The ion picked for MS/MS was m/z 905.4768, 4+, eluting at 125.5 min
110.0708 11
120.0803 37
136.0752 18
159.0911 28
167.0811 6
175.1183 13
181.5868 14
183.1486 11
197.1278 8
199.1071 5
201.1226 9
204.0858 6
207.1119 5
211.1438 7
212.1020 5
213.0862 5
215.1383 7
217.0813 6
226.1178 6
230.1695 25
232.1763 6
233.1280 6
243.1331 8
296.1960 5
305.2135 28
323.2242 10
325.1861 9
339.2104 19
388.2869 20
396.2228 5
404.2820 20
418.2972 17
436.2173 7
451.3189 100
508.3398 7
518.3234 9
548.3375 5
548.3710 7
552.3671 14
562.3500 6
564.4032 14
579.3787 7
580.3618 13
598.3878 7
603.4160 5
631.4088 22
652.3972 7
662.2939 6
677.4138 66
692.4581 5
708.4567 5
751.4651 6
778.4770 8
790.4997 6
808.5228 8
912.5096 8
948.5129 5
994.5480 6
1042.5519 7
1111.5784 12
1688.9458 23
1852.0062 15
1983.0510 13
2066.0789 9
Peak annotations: 451.3189: y1+ +K[TMTpro]; 580.3618: y2+ +E; 677.4138: y3+ +P; 339.2104: y3++; 790.4997: y4+ +I; 404.2820: b1+ +[TMTpro]-V; 518.3234: b2+ +N; 631.4088: b3+ +L; 778.4770: b4+ +F; 994.5480: b6+ +TD; 1688.9458: b9+ +FDK[TMTpro]; 1852.0062: b10+ +Y; 1983.0510: b11+ +M; 1042.5519: b12++ +T; 562.3500: y2-H2O+; 2066.0789: b12-H2O+; 603.4160: a3+; 183.1486: IP-CO internal; 197.1278: TI-H2O internal; 201.1226: IS internal; 211.1438: IP internal; 215.1383: TI internal; 217.0813: TD internal; 548.3375: DK[TMTpro] internal; 120.0803: Imm-F; 136.0752: Imm-Y; 159.0911: Imm-W; 305.2135: cleaved tag
Candidate sequences:
* [TMTpro]-VNLFTDFDK[TMTpro]YMTISDEWDIPEK[TMTpro], firm
Modifications: a TMTpro tag on the N-terminus, a TMTpro tag on K9 and a TMTpro tag on K22
Chemical formula: C148[13C]21H255N29[15N]6O49S
Monoisotopic mass: 3617.8785 Da
Share of listed intensity explained: 62%
Bond coverage: 13 of 21
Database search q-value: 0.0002
Protein's organism: Mus musculus
Residues whose order the peaks leave open: T5-D6, F7-K9, I13-D18

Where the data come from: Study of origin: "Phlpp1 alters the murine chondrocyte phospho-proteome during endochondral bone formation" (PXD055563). The sample was taken from Mus musculus. Experimental condition: material: chondrocytes; extract: total protein (unenriched); fraction: 11. Cleaved with trypsin. Data acquired on Orbitrap Fusion Lumos.